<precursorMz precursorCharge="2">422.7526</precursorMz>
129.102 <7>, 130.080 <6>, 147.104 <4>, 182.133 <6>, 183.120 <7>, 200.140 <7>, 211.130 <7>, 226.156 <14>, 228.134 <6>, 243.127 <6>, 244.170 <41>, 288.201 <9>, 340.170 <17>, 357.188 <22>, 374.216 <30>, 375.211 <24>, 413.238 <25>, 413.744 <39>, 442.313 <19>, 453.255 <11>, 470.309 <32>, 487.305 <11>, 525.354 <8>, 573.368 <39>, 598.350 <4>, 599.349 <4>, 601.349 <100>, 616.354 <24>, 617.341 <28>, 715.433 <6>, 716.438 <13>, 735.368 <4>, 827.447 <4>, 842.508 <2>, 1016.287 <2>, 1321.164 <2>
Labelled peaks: 244.170 [y(2) +PK], 715.433 [y(6)], 601.349 [b(5)], 129.102 [y(1)-H2O], 226.156 [y(2)-H2O], 599.349 [y(5)-NH3], 413.744 [precursor-H2O²⁺]
Likeliest peptide: EVKMIPK [0.55] or EVKIMPK [0.10] or QVEINLK isolated at M+1 [0.10]

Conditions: Protease used: trypsin.